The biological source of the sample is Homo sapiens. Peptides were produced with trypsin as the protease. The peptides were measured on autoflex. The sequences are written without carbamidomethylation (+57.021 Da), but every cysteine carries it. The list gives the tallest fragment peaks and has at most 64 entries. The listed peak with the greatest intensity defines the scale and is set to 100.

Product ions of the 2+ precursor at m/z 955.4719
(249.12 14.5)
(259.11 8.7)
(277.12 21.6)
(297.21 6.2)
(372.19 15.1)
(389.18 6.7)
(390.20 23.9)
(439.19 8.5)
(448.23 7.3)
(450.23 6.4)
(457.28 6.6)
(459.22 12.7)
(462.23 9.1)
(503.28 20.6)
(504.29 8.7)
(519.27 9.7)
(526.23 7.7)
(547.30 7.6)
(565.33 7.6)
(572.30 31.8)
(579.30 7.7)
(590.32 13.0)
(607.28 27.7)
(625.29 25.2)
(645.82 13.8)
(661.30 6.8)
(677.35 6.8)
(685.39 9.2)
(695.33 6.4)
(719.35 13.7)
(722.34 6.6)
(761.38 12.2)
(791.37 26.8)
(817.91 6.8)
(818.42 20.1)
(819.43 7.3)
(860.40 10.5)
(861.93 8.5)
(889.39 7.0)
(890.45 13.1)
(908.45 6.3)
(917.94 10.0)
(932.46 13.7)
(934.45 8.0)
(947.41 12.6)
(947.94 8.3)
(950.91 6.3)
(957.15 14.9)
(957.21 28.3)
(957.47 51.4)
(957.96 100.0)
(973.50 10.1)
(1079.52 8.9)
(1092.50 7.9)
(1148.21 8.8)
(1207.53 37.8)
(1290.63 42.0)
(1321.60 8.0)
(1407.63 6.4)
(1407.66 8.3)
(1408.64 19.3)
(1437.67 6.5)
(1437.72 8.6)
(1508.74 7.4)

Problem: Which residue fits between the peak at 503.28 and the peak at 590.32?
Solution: The spacing comes out at 87.04. That corresponds to serine (S), residue mass 87.03.

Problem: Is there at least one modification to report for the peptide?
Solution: Modifications to report: none.

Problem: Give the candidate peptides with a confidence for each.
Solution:
  EFLLSLDDSVDETEAVK	firm, 99%

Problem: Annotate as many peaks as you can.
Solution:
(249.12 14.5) a2
(259.11 8.7) b2-H2O
(277.12 21.6) b2
(297.21 6.2) n/a
(372.19 15.1) b3-H2O
(389.18 6.7) n/a
(390.20 23.9) b3
(439.19 8.5) n/a
(448.23 7.3) n/a
(450.23 6.4) n/a
(457.28 6.6) n/a
(459.22 12.7) n/a
(462.23 9.1) n/a
(503.28 20.6) b4
(504.29 8.7) n/a
(519.27 9.7) n/a
(526.23 7.7) n/a
(547.30 7.6) y5
(565.33 7.6) n/a
(572.30 31.8) b5-H2O
(579.30 7.7) n/a
(590.32 13.0) b5
(607.28 27.7) n/a
(625.29 25.2) n/a
(645.82 13.8) n/a
(661.30 6.8) n/a
(677.35 6.8) n/a
(685.39 9.2) b6-H2O
(695.33 6.4) y13-H2O²⁺
(719.35 13.7) n/a
(722.34 6.6) n/a
(761.38 12.2) n/a
(791.37 26.8) y7
(817.91 6.8) n/a
(818.42 20.1) b7
(819.43 7.3) n/a
(860.40 10.5) n/a
(861.93 8.5) n/a
(889.39 7.0) n/a
(890.45 13.1) y8
(908.45 6.3) n/a
(917.94 10.0) n/a
(932.46 13.7) n/a
(934.45 8.0) n/a
(947.41 12.6) n/a
(947.94 8.3) n/a
(950.91 6.3) n/a
(957.15 14.9) n/a
(957.21 28.3) n/a
(957.47 51.4) n/a
(957.96 100.0) n/a
(973.50 10.1) n/a
(1079.52 8.9) n/a
(1092.50 7.9) y10
(1148.21 8.8) n/a
(1207.53 37.8) y11
(1290.63 42.0) n/a
(1321.60 8.0) n/a
(1407.63 6.4) n/a
(1407.66 8.3) y13
(1408.64 19.3) n/a
(1437.67 6.5) n/a
(1437.72 8.6) n/a
(1508.74 7.4) n/a

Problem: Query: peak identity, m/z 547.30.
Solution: The ion y5 gives the peak at m/z 547.30; it corresponds to the last 5 residues (TEAVK), charge 1+.